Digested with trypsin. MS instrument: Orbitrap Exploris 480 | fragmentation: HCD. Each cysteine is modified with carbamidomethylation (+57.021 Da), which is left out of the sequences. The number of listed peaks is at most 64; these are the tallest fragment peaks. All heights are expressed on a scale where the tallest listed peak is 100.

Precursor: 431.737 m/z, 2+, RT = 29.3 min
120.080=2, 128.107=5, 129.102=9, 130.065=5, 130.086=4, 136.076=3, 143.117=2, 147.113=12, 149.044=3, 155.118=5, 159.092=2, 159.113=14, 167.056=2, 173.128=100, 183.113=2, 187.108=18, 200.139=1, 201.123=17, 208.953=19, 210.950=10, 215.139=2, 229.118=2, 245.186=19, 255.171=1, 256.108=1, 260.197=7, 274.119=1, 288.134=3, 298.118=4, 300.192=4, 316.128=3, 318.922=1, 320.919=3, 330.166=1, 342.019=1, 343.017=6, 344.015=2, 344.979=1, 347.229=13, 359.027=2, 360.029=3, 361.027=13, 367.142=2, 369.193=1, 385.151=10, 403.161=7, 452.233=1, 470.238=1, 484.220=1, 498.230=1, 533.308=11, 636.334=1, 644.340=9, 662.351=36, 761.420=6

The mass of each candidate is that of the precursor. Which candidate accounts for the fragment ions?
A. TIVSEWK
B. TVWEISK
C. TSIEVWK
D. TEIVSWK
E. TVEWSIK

Candidate E, TVEWSIK.

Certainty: very high
Peak labels:
ion	m/z
a2	173.128
y5	662.351
b2	201.123
y3	347.229
y1	147.113
y4	533.308
EWS-18 internal	385.151
y5-18	644.340
y1-18	129.102
y2	260.197
EWS internal	403.161
y6	761.420
y1-17	130.086
EW-18 internal	298.118
EW internal	316.128
EW-28 internal	288.134
immonium W	159.092
b2-18	183.113
VE internal	229.118
WS-18 internal	256.108
WS internal	274.119
b3	330.166
b4-18	498.230